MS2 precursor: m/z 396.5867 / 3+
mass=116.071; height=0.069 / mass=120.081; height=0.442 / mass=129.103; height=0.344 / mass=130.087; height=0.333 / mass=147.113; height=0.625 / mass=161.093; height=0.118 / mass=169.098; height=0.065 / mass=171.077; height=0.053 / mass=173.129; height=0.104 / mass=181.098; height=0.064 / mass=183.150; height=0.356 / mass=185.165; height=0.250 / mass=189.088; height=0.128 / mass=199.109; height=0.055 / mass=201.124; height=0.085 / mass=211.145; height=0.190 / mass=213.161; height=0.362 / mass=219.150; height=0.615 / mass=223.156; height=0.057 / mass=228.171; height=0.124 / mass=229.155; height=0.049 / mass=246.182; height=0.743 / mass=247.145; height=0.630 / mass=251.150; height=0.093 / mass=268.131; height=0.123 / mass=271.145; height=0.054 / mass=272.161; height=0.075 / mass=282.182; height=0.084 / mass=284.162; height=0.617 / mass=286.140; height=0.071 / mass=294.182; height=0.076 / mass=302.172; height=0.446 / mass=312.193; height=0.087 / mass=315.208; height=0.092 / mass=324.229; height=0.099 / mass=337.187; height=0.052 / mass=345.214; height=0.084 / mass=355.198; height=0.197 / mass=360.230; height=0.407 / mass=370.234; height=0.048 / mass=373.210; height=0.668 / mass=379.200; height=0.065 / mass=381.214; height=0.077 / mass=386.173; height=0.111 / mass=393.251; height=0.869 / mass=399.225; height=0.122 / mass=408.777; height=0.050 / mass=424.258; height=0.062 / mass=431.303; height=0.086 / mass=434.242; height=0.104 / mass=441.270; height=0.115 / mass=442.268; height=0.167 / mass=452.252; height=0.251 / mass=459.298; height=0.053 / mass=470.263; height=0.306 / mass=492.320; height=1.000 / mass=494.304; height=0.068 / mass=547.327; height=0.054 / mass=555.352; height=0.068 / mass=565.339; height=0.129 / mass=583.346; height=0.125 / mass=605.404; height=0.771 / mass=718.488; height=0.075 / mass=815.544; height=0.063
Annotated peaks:
| m/z | ion |
|---|---|
| 147.113 | y1 +K |
| 246.182 | y2 +V |
| 393.251 | y3 +F |
| 492.320 | y4 +V |
| 605.404 | y5 +I |
| 718.488 | y6 +I |
| 815.544 | y7 +P |
| 189.088 | b2 +TS |
| 302.172 | b3 +L |
| 373.210 | b4 +A |
| 470.263 | b5 +P |
| 583.346 | b6 +I |
| 129.103 | y1-H2O |
| 130.087 | y1-NH3 |
| 228.171 | y2-H2O |
| 229.155 | y2-NH3 |
| 171.077 | b2-H2O |
| 284.162 | b3-H2O |
| 355.198 | b4-H2O |
| 452.252 | b5-H2O |
| 565.339 | b6-H2O |
| 161.093 | a2 |
| 345.214 | a4 |
| 442.268 | a5 |
| 555.352 | a6 |
| 169.098 | internal AP |
| 173.129 | internal SL-CO |
| 183.150 | internal PI-CO |
| 185.165 | internal IV-CO |
| 201.124 | internal SL |
| 211.145 | internal PI |
| 213.161 | internal IV |
| 219.150 | internal VF-CO |
| 247.145 | internal VF |
| 272.161 | internal SLA |
| 282.182 | internal LAP |
| 324.229 | internal PII |
| 360.230 | internal IVF |
| 459.298 | internal IVFV |
| 120.081 | imm. F |
Match: TSLAPIIVFVK, 99%
PTMs: none; Share of listed intensity explained: 87%; Bond coverage: 9 of 10; Protein: Voltage-dependent L-type calcium channel subunit beta-3 (CACNB3, P54284); Taxon: Homo sapiens; Precursor neutral mass: 1186.738 Da

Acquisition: The analysed material came from Homo sapiens. The protease used was trypsin. Fragmentation was done with HCD.